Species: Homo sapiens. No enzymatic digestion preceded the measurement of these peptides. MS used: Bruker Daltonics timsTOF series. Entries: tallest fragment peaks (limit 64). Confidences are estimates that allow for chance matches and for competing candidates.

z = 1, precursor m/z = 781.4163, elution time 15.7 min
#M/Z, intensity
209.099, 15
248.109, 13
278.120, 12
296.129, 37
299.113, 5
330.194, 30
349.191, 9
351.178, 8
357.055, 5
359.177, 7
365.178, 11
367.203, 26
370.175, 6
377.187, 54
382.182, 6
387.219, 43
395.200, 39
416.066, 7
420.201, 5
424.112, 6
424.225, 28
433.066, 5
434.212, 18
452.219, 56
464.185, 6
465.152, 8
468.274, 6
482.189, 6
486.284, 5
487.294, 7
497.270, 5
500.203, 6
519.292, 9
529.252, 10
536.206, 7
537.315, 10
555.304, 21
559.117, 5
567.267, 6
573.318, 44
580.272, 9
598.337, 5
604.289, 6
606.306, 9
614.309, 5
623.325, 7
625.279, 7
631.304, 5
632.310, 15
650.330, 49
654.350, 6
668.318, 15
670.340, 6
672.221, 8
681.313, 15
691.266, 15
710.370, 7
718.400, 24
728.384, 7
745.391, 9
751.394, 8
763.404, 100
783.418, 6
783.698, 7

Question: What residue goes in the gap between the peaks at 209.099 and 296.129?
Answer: Measured gap 87.030 versus residue mass 87.032: a match to serine (S).

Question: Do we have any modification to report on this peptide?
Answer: No modifications to list.

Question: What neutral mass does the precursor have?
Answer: First m/z − 1.00728, then × 1: 780.409 Da.

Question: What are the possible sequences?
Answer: HASVGPTL
Posterior probability: 0.99
Could also be: none found

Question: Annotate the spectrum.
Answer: 209.099 b(2); 296.129 b(3); 330.194 y(3); 367.203 a(4); 377.187 b(4)-H2O; 387.219 y(4); 395.200 b(4); 424.225 a(5); 434.212 b(5)-H2O; 452.219 b(5); 468.274 y(5)-H2O; 486.284 y(5); 555.304 y(6)-H2O; 573.318 y(6); 632.310 b(7)-H2O; 650.330 b(7); 763.404 precursor-H2O

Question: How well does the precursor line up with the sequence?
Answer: The expected m/z is 781.4203, making the error -5.1 ppm.